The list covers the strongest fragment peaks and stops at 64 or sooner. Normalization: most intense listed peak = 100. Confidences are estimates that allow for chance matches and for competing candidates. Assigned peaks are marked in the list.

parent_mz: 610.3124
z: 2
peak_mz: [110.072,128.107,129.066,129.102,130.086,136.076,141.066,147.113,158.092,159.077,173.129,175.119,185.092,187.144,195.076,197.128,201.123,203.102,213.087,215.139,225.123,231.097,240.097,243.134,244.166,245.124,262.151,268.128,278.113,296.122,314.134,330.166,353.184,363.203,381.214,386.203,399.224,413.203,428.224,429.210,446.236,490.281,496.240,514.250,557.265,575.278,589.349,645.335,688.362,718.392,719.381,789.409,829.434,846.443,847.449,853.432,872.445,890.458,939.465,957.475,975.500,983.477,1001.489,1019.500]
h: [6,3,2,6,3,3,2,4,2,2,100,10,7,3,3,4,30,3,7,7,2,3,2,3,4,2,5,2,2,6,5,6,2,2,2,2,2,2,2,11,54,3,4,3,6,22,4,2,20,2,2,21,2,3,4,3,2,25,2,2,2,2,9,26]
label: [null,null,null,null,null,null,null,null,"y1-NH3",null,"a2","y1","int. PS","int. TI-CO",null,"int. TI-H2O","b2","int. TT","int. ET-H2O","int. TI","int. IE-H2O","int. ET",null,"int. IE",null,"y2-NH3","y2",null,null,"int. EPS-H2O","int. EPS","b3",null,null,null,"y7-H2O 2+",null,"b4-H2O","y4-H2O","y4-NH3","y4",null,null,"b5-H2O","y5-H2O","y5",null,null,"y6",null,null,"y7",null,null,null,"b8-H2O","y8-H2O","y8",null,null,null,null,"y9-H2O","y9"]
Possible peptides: {"SIETTIEPSSR": 0.99}
Mods: none | Formula: C50H86N14O21 | Calculated mass: 1218.6092 Da | Mass error: +0.9 ppm | Intensity explained: 83% | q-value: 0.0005

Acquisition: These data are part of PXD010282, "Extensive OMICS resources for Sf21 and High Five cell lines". Species listed for the study: Spodoptera frugiperda and Trichoplusia ni. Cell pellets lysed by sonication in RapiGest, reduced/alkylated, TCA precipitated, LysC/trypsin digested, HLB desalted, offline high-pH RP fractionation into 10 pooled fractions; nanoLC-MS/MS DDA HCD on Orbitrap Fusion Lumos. Conditions of this sample: strain: Sf21; material: cells; extract: tryptic peptides, high pH reversed-phase prefractionated; method: MaxQuant Andromeda peak list, HCD FTMS. The peptides result from digestion with trypsin. The peak lists were processed by MaxQuant, which moves fragments of known charge to their 1+ m/z.